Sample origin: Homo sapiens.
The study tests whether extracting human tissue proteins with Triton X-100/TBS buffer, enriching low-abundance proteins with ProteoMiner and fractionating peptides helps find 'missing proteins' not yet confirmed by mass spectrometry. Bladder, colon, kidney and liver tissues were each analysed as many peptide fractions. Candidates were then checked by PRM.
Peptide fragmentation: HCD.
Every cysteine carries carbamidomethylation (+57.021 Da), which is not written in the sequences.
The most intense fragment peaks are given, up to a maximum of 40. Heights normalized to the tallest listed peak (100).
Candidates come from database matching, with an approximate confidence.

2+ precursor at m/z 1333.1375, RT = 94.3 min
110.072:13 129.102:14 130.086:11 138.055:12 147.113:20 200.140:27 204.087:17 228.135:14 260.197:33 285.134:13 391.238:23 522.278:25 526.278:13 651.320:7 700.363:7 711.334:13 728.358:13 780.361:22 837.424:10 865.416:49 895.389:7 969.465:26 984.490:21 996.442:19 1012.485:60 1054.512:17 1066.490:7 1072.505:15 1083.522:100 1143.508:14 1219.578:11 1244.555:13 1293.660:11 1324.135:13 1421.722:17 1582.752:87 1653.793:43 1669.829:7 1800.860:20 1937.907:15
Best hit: NITNN[+0.9840]GIHFAPLQTFTDEEMMIK
ID confidence: high
Could also be: NITN[+0.9840]NGIHFAPLQTFTDEEMMIK (very low)
Matched intensity: 95%
Cleavages seen: 17 of 22
Measured neutral mass: 2664.260 Da
Order taken from the database: N1-I2, T3-N5, G6-I7, P11-L12
Matched peaks under the best match:
110.072 13 Imm-H
129.102 14 y(1)-H2O
130.086 11 y(1)-NH3
138.055 12 none
147.113 20 y(1)
200.140 27 a(2)
204.087 17 none
228.135 14 b(2)
260.197 33 y(2)
285.134 13 HF internal
391.238 23 y(3)
522.278 25 y(4)
526.278 13 none
651.320 7 y(5)
700.363 7 a(7)
711.334 13 b(7)-NH3
728.358 13 b(7)
780.361 22 y(6)
837.424 10 a(8)
865.416 49 b(8)
895.389 7 y(7)
969.465 26 y(16)^2
984.490 21 a(9)
996.442 19 y(8)
1012.485 60 b(9)
1054.512 17 y(18)^2
1066.490 7 b(10)-NH3
1072.505 15 b(19)^2
1083.522 100 b(10)
1143.508 14 y(9)
1219.578 11 y(21)^2
1244.555 13 y(10)
1293.660 11 b(12)
1324.135 13 prec-H2O^2
1421.722 17 b(13)
1582.752 87 y(13)
1653.793 43 y(14)
1669.829 7 b(15)
1800.860 20 y(15)
1937.907 15 y(16)